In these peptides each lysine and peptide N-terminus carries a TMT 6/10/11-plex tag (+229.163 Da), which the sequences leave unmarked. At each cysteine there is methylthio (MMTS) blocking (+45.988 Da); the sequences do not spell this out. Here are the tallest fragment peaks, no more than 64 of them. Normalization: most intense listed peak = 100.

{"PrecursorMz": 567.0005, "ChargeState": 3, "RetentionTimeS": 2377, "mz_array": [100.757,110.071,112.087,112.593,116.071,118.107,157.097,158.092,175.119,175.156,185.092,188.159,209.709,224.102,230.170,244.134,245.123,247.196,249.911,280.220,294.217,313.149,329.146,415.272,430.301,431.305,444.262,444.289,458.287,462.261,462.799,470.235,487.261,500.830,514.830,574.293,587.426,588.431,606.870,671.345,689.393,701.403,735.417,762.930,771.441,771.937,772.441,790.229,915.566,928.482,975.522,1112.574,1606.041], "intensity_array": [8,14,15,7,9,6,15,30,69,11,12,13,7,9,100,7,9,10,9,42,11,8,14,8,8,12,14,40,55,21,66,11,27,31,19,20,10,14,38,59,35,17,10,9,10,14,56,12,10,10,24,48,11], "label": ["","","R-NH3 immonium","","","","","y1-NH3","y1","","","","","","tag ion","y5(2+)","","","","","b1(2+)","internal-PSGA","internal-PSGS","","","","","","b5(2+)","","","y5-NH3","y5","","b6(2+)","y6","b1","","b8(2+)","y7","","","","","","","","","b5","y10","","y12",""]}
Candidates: {"KPSGSLPSPSGAR": "99%"}
Modifications: only the fixed ones
Elemental formula: C68[13C]8H129N19[15N]2O22
Error: -2.0 ppm
Bonds covered: 7 of 12
Protein: EMAP like 1 (EML1, A0A5F9CGZ2)
Precursor neutral mass: 1697.980 Da

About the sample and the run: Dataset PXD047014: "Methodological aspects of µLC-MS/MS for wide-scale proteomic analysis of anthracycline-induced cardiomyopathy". Organism: Oryctolagus cuniculus. The study tests whether microflow LC-MS/MS can replace nanoflow LC-MS/MS for deep TMT-based proteomics, applied to rabbit left ventricular myocardium from severe daunorubicin-induced cardiomyopathy. Three daunorubicin-treated and three saline control rabbits were TMT-labelled, pooled, and analysed after 1D or 2D (high-pH fractionation) separation. Conditions of this sample: strain: New Zealand White; material: left ventricular myocardium; tmt channels: daunorubicin-treated and saline control, 3 animals each. The peptides come from proteins digested with trypsin. Instrument = Q Exactive; fragmentation = HCD.